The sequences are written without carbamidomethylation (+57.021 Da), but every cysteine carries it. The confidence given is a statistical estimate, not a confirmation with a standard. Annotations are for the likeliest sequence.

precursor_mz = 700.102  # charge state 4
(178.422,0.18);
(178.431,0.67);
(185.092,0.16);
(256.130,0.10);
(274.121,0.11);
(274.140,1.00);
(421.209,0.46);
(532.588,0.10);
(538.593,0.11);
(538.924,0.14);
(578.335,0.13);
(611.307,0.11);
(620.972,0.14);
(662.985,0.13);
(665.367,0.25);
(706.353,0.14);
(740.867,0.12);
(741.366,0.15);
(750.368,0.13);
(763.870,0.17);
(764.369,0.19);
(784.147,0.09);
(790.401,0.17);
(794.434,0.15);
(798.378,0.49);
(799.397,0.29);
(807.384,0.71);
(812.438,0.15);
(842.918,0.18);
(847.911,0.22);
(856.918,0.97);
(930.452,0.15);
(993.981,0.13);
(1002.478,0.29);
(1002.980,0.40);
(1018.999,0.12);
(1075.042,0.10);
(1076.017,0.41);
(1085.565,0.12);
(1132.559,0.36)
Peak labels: 274.140 [y_3], 421.209 [y_4], 1085.565 [y_10], 706.353 [b_13^2], 763.870 [b_14^2], 807.384 [b_15^2], 538.593 [b_15^3], 856.918 [b_16^2], 930.452 [b_17^2], 1002.478 [b_19^2], 1076.017 [b_20^2], 1132.559 [b_21^2], 256.130 [y_3-H2O], 798.378 [b_15-H2O^2], 847.911 [b_16-H2O^2], 185.092 [a_2], 538.924 [b_15^3 M+1], 764.369 [b_14^2 M+1], 1002.980 [b_19^2 M+1]
Candidates, best first:
* DPKKGHIYQGSEADSVFSGFLIFPSA (0.90)
Calculated mass: 2796.3759 Da; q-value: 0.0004; Observed mass: 2796.379 Da; Residues the ladder does not order: D1-A13, S18-G19, P24-A26

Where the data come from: This one is from Homo sapiens. Sample conditions: material: synovial fluid, immunoprecipitated; clinical group: rheumatoid arthritis. Protease used: trypsin. Setup: Orbitrap Fusion Lumos, HCD.